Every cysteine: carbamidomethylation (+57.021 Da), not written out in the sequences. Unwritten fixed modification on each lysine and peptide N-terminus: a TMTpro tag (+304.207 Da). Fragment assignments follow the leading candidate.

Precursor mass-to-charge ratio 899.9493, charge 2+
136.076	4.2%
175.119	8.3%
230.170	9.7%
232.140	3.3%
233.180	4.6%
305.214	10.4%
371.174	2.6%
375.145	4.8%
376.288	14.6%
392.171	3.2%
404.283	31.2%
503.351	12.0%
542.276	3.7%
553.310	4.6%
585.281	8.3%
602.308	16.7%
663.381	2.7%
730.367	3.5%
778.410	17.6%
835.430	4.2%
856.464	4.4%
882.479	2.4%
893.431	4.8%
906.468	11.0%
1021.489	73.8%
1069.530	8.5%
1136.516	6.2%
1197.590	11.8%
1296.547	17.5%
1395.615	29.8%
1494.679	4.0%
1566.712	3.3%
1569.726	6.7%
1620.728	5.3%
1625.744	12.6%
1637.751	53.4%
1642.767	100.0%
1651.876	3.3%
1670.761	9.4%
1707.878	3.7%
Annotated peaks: 175.119 (y1) | 232.140 (y2) | 392.171 (y3) | 602.308 (y5) | 730.367 (y6) | 893.431 (y7) | 1021.489 (y9) | 1136.516 (y10) | 1296.547 (y11) | 1395.615 (y12) | 404.283 (b1) | 503.351 (b2) | 663.381 (b3) | 778.410 (b4) | 835.430 (b5) | 906.468 (b6) | 1069.530 (b7) | 1197.590 (b8) | 375.145 (y3-NH3) | 585.281 (y5-NH3) | 376.288 (a1) | 371.174 (internal-PLC) | 136.076 (imm(Y)) | 305.214 (intact tag)
Possible peptides:
  VVCDGAYQPLCGR - 0.99
PTMs: only the fixed ones
Molecular formula: C70[13C]7H124N20[15N]2O23S2
Mass error: +0.8 ppm
Backbone bonds with an ion: 11 of 12
Protein match: Agrin-like (LOC103057368, A0A9F3QUC3)
Location: 407-419
Protein's organism: Python bivittatus
Measured neutral mass: 1797.884 Da

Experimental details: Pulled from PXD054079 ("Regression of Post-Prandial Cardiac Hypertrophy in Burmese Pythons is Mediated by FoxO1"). The sample was taken from Python bivittatus. Recorded for this sample: material: heart ventricle tissue; mixed: pooled feeding timepoints (TMT multiplex). Cleaved with trypsin. Instrument | Q Exactive HF-X. Peaks come from MaxQuant's processed lists, in which most multiply charged fragments are given as 1+.